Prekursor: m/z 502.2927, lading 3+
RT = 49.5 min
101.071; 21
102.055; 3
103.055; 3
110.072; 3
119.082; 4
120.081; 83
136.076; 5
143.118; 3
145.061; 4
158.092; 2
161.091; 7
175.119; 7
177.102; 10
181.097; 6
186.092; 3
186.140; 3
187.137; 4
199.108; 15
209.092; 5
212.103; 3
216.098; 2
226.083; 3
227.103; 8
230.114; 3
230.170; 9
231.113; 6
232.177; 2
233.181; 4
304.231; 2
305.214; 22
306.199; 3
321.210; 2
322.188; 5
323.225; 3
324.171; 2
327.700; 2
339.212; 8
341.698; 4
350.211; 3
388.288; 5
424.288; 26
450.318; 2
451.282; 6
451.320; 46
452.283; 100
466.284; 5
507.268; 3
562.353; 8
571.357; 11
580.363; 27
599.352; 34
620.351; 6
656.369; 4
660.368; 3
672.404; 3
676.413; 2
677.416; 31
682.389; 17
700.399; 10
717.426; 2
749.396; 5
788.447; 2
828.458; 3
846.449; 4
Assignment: (tmtpro)-FFTQPEK(tmtpro)
Conf.: very strong
Alternatives: -
Mods: a TMTpro tag on the N-terminus and a TMTpro tag on K7; Elemental formula: C59[13C]14H111N11[15N]4O18; Precursor mass error: -1.3 ppm; Matched intensity: 75%; Bond coverage: 6 of 6; Observed mass: 1503.856 Da; Residues the ladder does not order: none
Peak identities: 101.071 [Q immonium], 102.055 [E immonium], 120.081 [F immonium], 199.108 [int(PE-CO)], 209.092 [int(PE-H2O)], 212.103 [int(TQ-H2O)], 227.103 [int(PE)], 230.114 [int(TQ)], 305.214 [whole tag], 339.212 [y3 2+], 424.288 [a1], 451.320 [y1], 452.283 [b1], 562.353 [y2-H2O], 571.357 [a2], 580.363 [y2], 599.352 [b2], 672.404 [a3], 677.416 [y3], 682.389 [b3-H2O], 700.399 [b3], 788.447 [y4-NH3], 828.458 [b4]

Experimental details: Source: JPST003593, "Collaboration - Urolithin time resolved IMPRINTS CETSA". The sample was sourced from Homo sapiens. Time-resolved IMPRINTS-CETSA was used to profile changes in protein thermal stability and abundance in HEK293 cells treated with urolithin. Cells from three biological replicates treated with DMSO or urolithin for 30 min, 2 h, 6 h and 12 h were heated and multiplexed with TMT16 labels, and each multiplex was fractionated before LC-MS. Recorded for this sample: strain: HEK293; material: cells; fraction: 18. The protein sample was treated with trypsin for digestion. The instrument in this experiment was Q Exactive; ions were fragmented by HCD.